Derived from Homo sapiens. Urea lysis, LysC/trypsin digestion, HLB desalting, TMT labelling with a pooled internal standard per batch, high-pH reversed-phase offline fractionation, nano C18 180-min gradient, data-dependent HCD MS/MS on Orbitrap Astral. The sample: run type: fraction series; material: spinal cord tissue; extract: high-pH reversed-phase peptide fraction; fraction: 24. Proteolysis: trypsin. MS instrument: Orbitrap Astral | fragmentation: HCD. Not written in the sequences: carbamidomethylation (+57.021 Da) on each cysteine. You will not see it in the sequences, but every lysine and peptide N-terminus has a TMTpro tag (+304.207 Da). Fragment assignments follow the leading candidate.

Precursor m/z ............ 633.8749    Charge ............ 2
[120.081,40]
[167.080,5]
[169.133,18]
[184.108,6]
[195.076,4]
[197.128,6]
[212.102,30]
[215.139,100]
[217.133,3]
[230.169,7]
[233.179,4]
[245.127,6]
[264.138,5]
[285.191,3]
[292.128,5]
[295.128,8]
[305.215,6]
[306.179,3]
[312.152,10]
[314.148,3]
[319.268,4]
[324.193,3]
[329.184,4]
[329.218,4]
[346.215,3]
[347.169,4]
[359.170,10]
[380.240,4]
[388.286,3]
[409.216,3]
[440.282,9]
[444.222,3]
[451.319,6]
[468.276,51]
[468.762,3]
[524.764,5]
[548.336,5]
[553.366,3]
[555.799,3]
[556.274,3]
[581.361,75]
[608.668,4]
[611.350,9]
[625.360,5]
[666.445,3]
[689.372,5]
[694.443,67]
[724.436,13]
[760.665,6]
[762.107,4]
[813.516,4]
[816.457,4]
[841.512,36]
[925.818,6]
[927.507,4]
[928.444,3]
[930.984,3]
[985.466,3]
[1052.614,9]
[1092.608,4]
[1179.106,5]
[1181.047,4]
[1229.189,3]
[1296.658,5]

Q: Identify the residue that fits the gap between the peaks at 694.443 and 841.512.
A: Difference 147.069, in line with phenylalanine (F) (residue mass 147.068).

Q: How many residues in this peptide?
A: Number of residues: 8.

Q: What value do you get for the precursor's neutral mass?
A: Result 1265.735 Da; calc: (m/z − 1.00728) × 2.

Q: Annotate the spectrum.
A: y2 215.139 | b2 581.361 | b3 694.443 | b1 468.276 | imm. F 120.081 | b4 841.512 | internal PN 212.102 | internal FPN 359.170 | y3-NH3 312.152 | b6 1052.614 | a1 440.282 | whole tag 305.215 | y2-H2O 197.128 | internal PN-CO 184.108 | internal FP 245.127 | p-NH3^2 625.360 | a4 813.516 | y3 329.184 | y5-NH3 556.274 | a2 553.366 | a3 666.445 | internal FP-CO 217.133

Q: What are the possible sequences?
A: YLIFPNPV (confident)

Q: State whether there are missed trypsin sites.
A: No missed sites.

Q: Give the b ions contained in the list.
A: b1, b2, b3, b4 and b6.

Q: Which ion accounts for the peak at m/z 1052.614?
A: Assignment for m/z 1052.614: b6, i.e. the first 6 residues (YLIFPN), charge 1+.